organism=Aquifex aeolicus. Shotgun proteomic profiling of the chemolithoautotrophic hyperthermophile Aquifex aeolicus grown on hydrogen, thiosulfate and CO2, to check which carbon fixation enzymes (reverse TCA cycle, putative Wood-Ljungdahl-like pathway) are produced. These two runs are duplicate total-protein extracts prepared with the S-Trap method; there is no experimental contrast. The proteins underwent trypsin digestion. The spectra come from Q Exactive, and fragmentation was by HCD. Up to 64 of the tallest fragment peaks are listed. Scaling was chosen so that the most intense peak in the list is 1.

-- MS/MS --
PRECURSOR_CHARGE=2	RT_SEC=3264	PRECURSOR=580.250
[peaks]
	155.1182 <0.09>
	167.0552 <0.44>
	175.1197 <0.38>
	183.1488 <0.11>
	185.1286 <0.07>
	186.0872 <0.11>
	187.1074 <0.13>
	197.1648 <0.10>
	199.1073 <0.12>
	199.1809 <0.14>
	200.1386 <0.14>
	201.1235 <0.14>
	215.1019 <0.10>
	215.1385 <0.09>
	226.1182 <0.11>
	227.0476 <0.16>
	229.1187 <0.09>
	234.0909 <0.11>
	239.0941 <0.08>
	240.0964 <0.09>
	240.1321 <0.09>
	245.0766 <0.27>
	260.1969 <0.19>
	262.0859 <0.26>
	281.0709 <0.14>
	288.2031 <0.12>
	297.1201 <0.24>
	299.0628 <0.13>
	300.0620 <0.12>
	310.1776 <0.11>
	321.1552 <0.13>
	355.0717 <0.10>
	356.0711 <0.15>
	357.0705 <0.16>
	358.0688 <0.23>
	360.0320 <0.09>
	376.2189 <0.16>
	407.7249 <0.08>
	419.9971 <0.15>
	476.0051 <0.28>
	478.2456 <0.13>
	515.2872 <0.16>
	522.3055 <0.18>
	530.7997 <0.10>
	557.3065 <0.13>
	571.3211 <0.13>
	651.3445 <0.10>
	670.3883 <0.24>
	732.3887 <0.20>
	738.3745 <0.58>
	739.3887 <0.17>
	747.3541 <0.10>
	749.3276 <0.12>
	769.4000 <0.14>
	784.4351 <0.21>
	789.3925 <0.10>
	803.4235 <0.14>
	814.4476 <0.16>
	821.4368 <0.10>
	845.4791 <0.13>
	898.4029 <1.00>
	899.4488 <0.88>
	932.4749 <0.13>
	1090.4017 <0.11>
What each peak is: 175.1197 -> y1; 288.2031 -> y2; 522.3055 -> y4; 651.3445 -> y5; 738.3745 -> y6; 898.4029 -> y7; 262.0859 -> b2; 234.0909 -> a2
First choice: TC(cam)C(cam)SESFIR - almost certain, 99%
Mods: carbamidomethylation on C2 and carbamidomethylation on C3
Formula: C46H74N14O17S2
Share of listed intensity explained: 24%
Bond coverage: 6 of 8
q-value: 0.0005
Organism: Aquifex aeolicus
Cleavage: one end was not made by the enzyme